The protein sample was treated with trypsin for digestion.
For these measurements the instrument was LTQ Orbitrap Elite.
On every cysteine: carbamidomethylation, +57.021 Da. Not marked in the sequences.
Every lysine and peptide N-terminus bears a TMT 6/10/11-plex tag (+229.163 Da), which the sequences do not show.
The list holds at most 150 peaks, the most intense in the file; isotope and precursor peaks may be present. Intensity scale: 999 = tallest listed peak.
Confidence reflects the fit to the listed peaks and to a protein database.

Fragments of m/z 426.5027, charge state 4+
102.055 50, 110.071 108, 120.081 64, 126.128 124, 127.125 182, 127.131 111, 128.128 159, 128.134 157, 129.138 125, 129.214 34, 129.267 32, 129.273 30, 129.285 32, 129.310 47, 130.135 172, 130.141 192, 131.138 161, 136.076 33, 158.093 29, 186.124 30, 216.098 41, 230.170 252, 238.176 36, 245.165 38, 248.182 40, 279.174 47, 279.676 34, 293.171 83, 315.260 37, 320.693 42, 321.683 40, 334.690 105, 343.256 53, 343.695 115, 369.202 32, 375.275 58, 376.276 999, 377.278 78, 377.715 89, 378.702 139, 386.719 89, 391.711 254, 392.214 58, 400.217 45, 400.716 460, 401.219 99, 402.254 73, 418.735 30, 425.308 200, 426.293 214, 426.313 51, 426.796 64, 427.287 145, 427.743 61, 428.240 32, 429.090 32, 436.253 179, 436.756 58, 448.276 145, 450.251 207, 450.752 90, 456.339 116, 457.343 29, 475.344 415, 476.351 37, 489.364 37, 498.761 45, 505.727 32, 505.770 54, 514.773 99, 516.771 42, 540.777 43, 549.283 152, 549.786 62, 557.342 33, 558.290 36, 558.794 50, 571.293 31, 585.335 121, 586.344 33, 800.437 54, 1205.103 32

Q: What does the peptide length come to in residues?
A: Residue count: 11.

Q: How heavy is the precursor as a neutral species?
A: 1701.982 Da, obtained as 4 × (m/z − 1.00728).

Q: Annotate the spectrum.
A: imm(E) 102.055, imm(H) 110.071, imm(F) 120.081, reporter 126.128, reporter 127.125, reporter 127.131, reporter 128.128, reporter 128.134, reporter 129.138, reporter 130.135, reporter 130.141, reporter 131.138, internal-TN 216.098, intact tag 230.170, y2^2 238.176, b3^2 293.171, b4-18^2 334.690, b4^2 343.695, y1 376.276, y1 13C 377.278, b5-18^2 391.711, b5-18^2 13C 392.214, b5^2 400.716, b5^2 13C 401.219, b2 448.276, b6^2 450.251, b6^2 13C 450.752, y2 475.344, y2 13C 476.351, b7-18^2 505.770, b7^2 514.773, b8-18^2 549.283, b8-18^2 13C 549.786, a3 557.342, b8^2 558.290, b8^2 13C 558.794, b3 585.335, b3 13C 586.344

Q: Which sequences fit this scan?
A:
1. FAHTNVESLVK (0.99)

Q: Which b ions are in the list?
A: b2, b3, b4, b5, b6, b7 and b8.